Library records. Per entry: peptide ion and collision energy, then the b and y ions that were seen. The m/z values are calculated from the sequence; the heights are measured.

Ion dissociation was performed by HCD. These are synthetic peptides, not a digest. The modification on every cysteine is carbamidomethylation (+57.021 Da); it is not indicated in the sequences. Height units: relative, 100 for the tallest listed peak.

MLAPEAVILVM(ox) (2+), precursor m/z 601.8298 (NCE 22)
166.053	100	y(1)
245.132	22	b(2)
265.122	66	y(2)
316.169	25	b(3)
378.206	37	y(3)
491.290	63	y(4)
542.264	3	b(5)
590.358	6	y(5)
613.301	11	b(6)
661.395	3	y(6)
712.370	50	b(7)
825.454	43	b(8)
887.491	36	y(8)
938.538	41	b(9)
958.528	12	y(9)
1037.606	35	b(10)

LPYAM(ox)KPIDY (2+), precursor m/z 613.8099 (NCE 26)
182.081	4	y(1)
211.144	12	b(2)
297.108	8	y(2)
360.691	1	b(6)++
374.207	4	b(3)
391.691	1	y(6)++
409.217	2	b(7)++
410.192	1	y(3)
427.210	1	y(7)++
445.245	3	b(4)
465.760	5	b(8)++
507.245	5	y(4)
508.742	7	y(8)++
523.273	18	b(9)++
557.268	100	y(9)++
592.280	2	b(5)
635.340	4	y(5)
720.375	4	b(6)
782.375	5	y(6)
817.428	2	b(7)
853.412	10	y(7)
930.512	4	b(8)
1016.476	14	y(8)
1045.539	1	b(9)
1113.529	4	y(9)

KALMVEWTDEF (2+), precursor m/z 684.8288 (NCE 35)
166.086	100	y(1)
200.139	5	b(2)
295.129	7	y(2)
313.223	16	b(3)
410.156	3	y(3)
429.731	1	b(7)++
444.264	26	b(4)
511.203	4	y(4)
543.332	43	b(5)
672.375	31	b(6)
697.283	2	y(5)
858.454	16	b(7)
959.502	7	b(8)
1074.529	18	b(9)
1203.571	5	b(10)

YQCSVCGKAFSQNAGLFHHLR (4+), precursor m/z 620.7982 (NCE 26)
175.119	5	y(1)
281.664	2	y(4)++
288.203	3	y(2)
292.129	26	b(2)
355.198	2	y(5)++
411.740	1	y(6)++
425.262	6	y(3)
440.251	4	y(7)++
452.160	3	b(3)
475.770	2	y(8)++
532.791	3	y(9)++
561.634	4	y(15)+++
562.321	5	y(4)
614.978	18	y(16)+++
640.336	7	y(11)++
648.000	5	y(17)+++
677.011	15	y(18)+++
709.389	6	y(5)
713.871	7	y(12)++
730.355	100	y(19)+++
749.389	4	y(13)++
773.041	3	y(20)+++
813.437	1	y(14)++
822.473	2	y(6)
829.856	1	b(15)++
841.947	7	y(15)++
879.495	8	y(7)
921.963	6	y(16)++
950.532	3	y(8)
971.497	2	y(17)++
1064.575	1	y(9)